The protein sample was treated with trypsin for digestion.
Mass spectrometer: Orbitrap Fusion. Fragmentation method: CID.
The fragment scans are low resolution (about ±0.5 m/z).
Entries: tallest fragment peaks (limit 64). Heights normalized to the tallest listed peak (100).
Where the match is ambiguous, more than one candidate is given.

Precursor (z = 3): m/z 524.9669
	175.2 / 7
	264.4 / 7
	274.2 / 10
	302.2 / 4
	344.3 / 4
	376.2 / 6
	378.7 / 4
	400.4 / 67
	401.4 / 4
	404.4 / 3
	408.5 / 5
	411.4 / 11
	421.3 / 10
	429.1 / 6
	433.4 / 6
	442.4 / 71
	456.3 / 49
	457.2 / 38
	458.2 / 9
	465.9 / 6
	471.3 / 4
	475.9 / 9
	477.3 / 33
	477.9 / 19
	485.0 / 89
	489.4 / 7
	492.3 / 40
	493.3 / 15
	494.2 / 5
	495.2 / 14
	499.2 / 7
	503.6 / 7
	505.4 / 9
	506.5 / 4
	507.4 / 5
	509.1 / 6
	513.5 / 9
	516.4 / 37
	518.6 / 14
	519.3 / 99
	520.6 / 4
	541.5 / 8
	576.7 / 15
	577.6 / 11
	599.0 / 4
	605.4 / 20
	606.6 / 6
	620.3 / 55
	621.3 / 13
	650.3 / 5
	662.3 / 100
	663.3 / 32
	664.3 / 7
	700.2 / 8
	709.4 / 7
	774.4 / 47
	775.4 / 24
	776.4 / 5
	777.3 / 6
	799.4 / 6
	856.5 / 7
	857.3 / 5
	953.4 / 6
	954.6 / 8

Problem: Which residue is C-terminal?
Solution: Arginine [R].

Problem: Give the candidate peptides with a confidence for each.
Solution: [+229.1629]-NIYPGHGIAFVR, very strong

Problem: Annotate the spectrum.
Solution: {"175.2": "y1", "274.2": "y2", "344.3": "b1", "400.4": "y7 2+", "421.3": "y3", "456.3": "b6 2+", "475.9": "b7-H2O 2+", "477.3": "y9 2+", "485.0": "b7 2+", "492.3": "y4", "493.3": "y4 iso1", "519.3": "parent-H2O 3+", "541.5": "b8 2+", "576.7": "b9 2+", "605.4": "y5", "606.6": "y5 iso1", "620.3": "b3", "621.3": "b3 iso1", "650.3": "b10 2+", "662.3": "y6", "663.3": "y6 iso1", "774.4": "b5", "775.4": "b5 iso1", "799.4": "y7", "856.5": "y8", "953.4": "y9"}

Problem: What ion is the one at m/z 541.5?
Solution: mz=541.5; ion=b8 2+; description=the first 8 residues (NIYPGHGI), charge 2+

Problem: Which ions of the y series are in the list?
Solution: y1, y2, y3, y4, y5, y6, y7, y8 and y9.

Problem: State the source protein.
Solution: Ribosome biogenesis protein RLP24 (PAPYR_8883, A0ABQ8UCE0), residues 12 to 23.

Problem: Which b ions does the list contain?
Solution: b1, b3, b5, b6, b7, b8, b9 and b10.